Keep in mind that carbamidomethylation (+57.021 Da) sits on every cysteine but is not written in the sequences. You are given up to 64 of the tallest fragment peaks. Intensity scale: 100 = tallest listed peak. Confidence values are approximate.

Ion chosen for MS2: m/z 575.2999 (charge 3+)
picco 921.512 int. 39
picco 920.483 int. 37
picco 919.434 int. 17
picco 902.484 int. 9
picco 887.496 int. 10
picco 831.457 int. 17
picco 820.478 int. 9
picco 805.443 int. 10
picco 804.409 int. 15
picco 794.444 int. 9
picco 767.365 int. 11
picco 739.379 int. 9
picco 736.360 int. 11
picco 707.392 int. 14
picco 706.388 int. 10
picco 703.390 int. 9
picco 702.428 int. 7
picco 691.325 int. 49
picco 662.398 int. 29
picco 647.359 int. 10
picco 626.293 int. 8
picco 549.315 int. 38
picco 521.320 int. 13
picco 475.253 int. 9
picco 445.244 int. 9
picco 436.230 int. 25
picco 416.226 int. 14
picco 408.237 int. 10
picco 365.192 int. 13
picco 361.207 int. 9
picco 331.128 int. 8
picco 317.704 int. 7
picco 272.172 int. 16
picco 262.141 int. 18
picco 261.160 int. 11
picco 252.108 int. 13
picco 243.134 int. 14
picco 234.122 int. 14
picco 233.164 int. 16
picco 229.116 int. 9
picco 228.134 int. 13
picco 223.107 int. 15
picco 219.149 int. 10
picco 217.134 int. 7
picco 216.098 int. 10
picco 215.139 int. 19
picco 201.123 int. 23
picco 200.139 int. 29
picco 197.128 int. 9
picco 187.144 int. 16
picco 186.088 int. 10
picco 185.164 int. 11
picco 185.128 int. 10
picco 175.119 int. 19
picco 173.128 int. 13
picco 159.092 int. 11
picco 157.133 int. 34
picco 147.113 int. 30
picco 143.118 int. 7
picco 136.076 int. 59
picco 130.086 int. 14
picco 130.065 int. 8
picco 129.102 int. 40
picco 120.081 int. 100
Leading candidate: AINHILE[Methyl]DLDTNVDK, good
Modified residues: methylation on E7 | Monoisotopic mass: 1722.8788 Da | Explained intensity: 37% | Cleavages seen: 11 of 14 | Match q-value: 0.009 | Measured neutral mass: 1722.878 Da
Ions assigned:
picco 921.512 int. 39 "none"
picco 920.483 int. 37 "b8"
picco 919.434 int. 17 "y8"
picco 902.484 int. 9 "none"
picco 887.496 int. 10 "none"
picco 831.457 int. 17 "none"
picco 820.478 int. 9 "none"
picco 805.443 int. 10 "none"
picco 804.409 int. 15 "y7"
picco 794.444 int. 9 "none"
picco 767.365 int. 11 "none"
picco 739.379 int. 9 "none"
picco 736.360 int. 11 "none"
picco 707.392 int. 14 "none"
picco 706.388 int. 10 "none"
picco 703.390 int. 9 "none"
picco 702.428 int. 7 "none"
picco 691.325 int. 49 "y6"
picco 662.398 int. 29 "b6"
picco 647.359 int. 10 "none"
picco 626.293 int. 8 "none"
picco 549.315 int. 38 "b5"
picco 521.320 int. 13 "a5"
picco 475.253 int. 9 "y4"
picco 445.244 int. 9 "none"
picco 436.230 int. 25 "b4"
picco 416.226 int. 14 "none"
picco 408.237 int. 10 "a4"
picco 365.192 int. 13 "INH internal"
picco 361.207 int. 9 "y3"
picco 331.128 int. 8 "none"
picco 317.704 int. 7 "none"
picco 272.172 int. 16 "none"
picco 262.141 int. 18 "y2"
picco 261.160 int. 11 "none"
picco 252.108 int. 13 "none"
picco 243.134 int. 14 "none"
picco 234.122 int. 14 "none"
picco 233.164 int. 16 "none"
picco 229.116 int. 9 "none"
picco 228.134 int. 13 "none"
picco 223.107 int. 15 "none"
picco 219.149 int. 10 "none"
picco 217.134 int. 7 "none"
picco 216.098 int. 10 "none"
picco 215.139 int. 19 "none"
picco 201.123 int. 23 "none"
picco 200.139 int. 29 "none"
picco 197.128 int. 9 "none"
picco 187.144 int. 16 "none"
picco 186.088 int. 10 "none"
picco 185.164 int. 11 "none"
picco 185.128 int. 10 "b2"
picco 175.119 int. 19 "none"
picco 173.128 int. 13 "none"
picco 159.092 int. 11 "none"
picco 157.133 int. 34 "a2"
picco 147.113 int. 30 "y1"
picco 143.118 int. 7 "none"
picco 136.076 int. 59 "none"
picco 130.086 int. 14 "y1-NH3"
picco 130.065 int. 8 "none"
picco 129.102 int. 40 "y1-H2O"
picco 120.081 int. 100 "none"

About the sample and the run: Digested with trypsin. Peptides were fragmented with HCD and the spectra were recorded on Q Exactive HF.